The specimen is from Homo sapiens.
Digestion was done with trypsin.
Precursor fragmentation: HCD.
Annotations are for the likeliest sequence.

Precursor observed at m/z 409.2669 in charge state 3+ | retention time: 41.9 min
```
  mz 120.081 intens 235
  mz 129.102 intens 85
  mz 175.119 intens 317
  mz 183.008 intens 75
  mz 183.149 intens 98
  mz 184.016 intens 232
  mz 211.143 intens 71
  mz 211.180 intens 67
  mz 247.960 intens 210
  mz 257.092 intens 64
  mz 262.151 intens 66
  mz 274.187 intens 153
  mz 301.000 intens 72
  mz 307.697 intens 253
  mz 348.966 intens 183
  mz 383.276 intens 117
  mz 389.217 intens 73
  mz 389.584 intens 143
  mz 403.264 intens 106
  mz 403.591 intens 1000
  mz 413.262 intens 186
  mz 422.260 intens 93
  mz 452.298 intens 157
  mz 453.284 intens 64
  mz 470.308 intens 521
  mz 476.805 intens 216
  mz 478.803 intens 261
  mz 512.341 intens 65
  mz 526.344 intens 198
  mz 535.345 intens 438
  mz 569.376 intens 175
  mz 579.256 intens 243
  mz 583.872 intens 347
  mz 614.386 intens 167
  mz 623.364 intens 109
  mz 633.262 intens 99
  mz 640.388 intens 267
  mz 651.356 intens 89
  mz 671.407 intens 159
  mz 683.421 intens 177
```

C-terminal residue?
Arginine (R)

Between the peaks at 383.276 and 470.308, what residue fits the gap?
The spacing of 87.032 matches serine (S), whose residue mass is 87.032.

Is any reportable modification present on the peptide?
No, there is none to report.

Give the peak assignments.
175.119 = y1, 274.187 = y2, 422.260 = y7 2+, 478.803 = y8 2+, 535.345 = y9 2+, 383.276 = b3, 470.308 = b4, 569.376 = b5, 683.421 = b6, 476.805 = b8 2+, 526.344 = b9 2+, 413.262 = y3-NH3, 640.388 = y5-NH3, 452.298 = b4-H2O, 453.284 = b4-NH3, 403.264 = precursor-H2O 3+, 403.591 = precursor-NH3 3+

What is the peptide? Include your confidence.
RLLSVNIRVR [99%]

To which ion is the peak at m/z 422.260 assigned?
The annotation at m/z 422.260 is y7 2+, which stands for the last 7 residues (SVNIRVR), charge 2+.

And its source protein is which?
Bifunctional glutamate/proline--tRNA ligase (EPRS1, P07814), residues 1333 to 1342.

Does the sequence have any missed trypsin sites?
The enzyme failed to cut after R1 and R8, giving a count of 2.